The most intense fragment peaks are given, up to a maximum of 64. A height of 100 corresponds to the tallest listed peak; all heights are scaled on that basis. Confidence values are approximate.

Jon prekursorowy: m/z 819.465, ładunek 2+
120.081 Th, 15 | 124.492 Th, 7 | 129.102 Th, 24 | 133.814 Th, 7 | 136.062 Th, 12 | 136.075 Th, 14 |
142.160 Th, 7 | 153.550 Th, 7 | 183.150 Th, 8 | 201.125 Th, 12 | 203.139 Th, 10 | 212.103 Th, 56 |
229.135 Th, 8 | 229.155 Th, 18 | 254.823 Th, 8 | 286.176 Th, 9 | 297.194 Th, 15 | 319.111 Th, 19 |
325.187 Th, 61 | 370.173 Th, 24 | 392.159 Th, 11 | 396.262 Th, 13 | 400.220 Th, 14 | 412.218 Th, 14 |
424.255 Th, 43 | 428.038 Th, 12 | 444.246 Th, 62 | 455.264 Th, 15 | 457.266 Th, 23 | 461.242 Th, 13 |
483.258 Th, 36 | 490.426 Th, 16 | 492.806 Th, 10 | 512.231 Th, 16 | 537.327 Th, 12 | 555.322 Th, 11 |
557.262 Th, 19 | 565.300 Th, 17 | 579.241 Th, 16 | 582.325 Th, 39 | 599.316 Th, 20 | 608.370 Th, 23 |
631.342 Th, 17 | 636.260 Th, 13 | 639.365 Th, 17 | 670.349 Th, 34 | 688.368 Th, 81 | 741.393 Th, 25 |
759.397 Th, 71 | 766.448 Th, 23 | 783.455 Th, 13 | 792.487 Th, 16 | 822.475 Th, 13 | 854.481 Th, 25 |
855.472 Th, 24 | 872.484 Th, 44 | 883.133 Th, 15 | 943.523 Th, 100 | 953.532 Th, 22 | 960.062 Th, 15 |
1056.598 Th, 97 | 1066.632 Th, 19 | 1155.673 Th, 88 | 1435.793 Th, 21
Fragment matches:
203.139,y2 +LA
631.342,y6
688.368,y7 +G
759.397,y8 +A
872.484,y9 +L
943.523,y10 +A
1056.598,y11 +I
1155.673,y12 +V
370.173,b4
483.258,b5 +I
582.325,b6 +V
766.448,b8 +IA
1435.793,b15
670.349,y7-18
741.393,y8-18
854.481,y9-18
565.300,b6-17
455.264,a5
212.103,internal-PN
325.187,internal-PNI
412.218,internal-SPNI
424.255,internal-PNIV
Assignment: ASPNIVIALAGNKADLA
Chance of being right: 99%
Calculated monoisotopic mass: 1636.9148 Da; Explained intensity: 59%; Bonds covered: 9 of 16; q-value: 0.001; Neutral mass: 1636.915 Da; Residues the ladder does not order: A1-N4, N12-D15, L16-A17

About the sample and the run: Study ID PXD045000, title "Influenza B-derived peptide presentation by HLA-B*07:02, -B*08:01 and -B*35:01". Source organism: Homo sapiens. Recorded for this sample: strain: C1R.B*07:02; material: B-lymphoblastoid cells; genotype: transfected with HLA-B*07:02; treatment: uninfected; extract: HLA class I peptides immunopurified with W6/32 antibody; fraction: pool 7. The peptides were measured without protease digestion. The mass spectrometer used for acquisition was Q Exactive.